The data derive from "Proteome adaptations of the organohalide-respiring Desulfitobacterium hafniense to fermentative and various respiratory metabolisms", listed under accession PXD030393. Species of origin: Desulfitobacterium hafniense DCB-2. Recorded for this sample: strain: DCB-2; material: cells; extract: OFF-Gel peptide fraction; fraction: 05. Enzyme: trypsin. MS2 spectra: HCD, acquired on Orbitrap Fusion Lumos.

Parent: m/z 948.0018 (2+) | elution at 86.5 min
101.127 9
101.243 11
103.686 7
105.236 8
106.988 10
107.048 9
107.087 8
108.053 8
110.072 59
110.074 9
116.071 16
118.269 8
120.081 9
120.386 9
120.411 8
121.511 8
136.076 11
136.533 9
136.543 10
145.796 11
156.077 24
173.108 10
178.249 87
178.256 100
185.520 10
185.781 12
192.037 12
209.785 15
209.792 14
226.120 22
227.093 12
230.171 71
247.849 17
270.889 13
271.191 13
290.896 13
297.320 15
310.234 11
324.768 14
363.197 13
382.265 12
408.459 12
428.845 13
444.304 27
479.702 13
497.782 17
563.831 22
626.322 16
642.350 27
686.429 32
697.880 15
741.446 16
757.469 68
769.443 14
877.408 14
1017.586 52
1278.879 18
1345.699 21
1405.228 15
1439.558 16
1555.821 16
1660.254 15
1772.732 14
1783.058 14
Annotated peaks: y_1 (156.077), b_2 (444.304), b_4 (686.429), b_5 (757.469), b_7 (1017.586), b_9^2 (642.350), imm. H (110.072), imm. Y (136.076), tag ion (230.171)
Possible sequences:
1. [TMT6plex]-ITIEAPYHELTNAGH (moderate)
Precursor neutral mass: 1893.989 Da